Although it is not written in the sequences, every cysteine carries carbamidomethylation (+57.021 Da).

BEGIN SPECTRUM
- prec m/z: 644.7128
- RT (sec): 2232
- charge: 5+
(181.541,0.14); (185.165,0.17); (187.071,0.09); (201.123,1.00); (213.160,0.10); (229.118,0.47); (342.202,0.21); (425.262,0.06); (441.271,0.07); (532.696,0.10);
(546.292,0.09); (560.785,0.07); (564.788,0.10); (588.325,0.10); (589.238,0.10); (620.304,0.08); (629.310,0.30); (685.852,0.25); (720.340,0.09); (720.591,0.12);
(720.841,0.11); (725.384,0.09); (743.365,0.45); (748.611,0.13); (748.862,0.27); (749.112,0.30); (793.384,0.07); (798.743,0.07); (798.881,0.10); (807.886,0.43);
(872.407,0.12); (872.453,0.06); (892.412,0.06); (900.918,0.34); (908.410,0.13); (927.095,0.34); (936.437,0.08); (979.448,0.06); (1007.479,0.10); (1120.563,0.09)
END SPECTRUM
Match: DILVDLGHLEGADAGEEDLEQQFHYHLR
Confidence in the match: confident
Modified residues: none
Elemental formula: C141H211N39O48
Intensity explained: 71%
Cleavages seen: 15 of 27
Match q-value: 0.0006
From protein: Mid1-interacting protein 1 (MID1IP1, Q9NPA3)
Neutral mass: 3218.528 Da
Stretches of unproven order: D1-I2, D5-D13, H26-R28
Explained peaks:
185.165: int(LV-CO)
187.071: int(EG)
201.123: a2
213.160: int(LV)
229.118: b2
342.202: b3
425.262: y3
441.271: b4
564.788: y8++
588.325: y4
620.304: y9-H2O++
629.310: y9++
685.852: y10++
725.384: y5
743.365: y11++
798.881: y12-H2O++
807.886: y12++
872.407: y13++
872.453: y6
892.412: y14-NH3++
900.918: y14++
927.095: y24+++
936.437: y15++

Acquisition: The biological material was derived from Homo sapiens. Cells crosslinked with SDA and UV, streptavidin pull-down, TEV elution, digestion; peptides fractionated by size exclusion (Superdex 30) then SCX; Orbitrap Eclipse, BoxCar acquisition, optional FAIMS. Sample details: treatment: in situ SDA crosslinking with UV; fraction: SEC fraction 6. The protein sample was treated with trypsin for digestion. Tandem mass spectra were obtained on Orbitrap Eclipse.